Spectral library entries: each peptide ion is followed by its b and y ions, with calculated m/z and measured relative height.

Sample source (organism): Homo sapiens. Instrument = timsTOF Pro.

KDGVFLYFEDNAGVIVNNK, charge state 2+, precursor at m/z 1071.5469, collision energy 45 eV
375.199	999	y3
474.267	723	y4
547.287	967	b5
587.351	701	y5
660.372	500	b6
823.435	755	b7
928.521	521	y9
970.503	776	b8
1043.548	606	y10
1099.546	372	b9
1482.722	574	y13

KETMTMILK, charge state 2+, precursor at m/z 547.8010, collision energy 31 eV
260.197	890	y2
359.193	999	b3
373.281	685	y3
504.321	723	y4
591.281	423	b5
722.321	340	b6
736.410	288	y6
835.405	320	b7
837.457	615	y7
966.500	64	y8

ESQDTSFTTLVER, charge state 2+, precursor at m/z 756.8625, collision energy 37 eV
304.162	517	y2
345.140	71	b3
403.230	311	y3
460.167	294	b4
516.314	602	y4
561.215	373	b5
617.362	488	y5
648.247	300	b6
718.409	684	y6
795.316	59	b7
865.478	764	y7
896.363	73	b8
952.510	999	y8
997.411	62	b9
1053.557	564	y9
1168.584	514	y10
1209.563	323	b11
1296.643	167	y11

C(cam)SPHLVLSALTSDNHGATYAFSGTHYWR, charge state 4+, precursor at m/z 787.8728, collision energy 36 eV
248.070	383	b2
331.164	744	y4^2+
447.729	999	b8^2+
482.182	560	b4
483.247	516	b9^2+
595.266	483	b5
694.334	294	b6
758.852	339	y13^2+
762.368	377	y5
816.894	577	b15^2+
819.390	633	y6
827.381	505	y14^2+
845.404	461	b16^2+
906.422	400	y7
931.447	333	b18^2+
941.916	544	y16^2+
985.432	439	y17^2+
1035.956	666	y18^2+
1048.497	527	b20^2+
1053.490	488	y8
1092.498	328	y19^2+
1122.031	433	b21^2+
1124.527	427	y9
1128.017	283	y20^2+
1171.533	228	y21^2+
1179.619	294	b11
1388.638	272	y11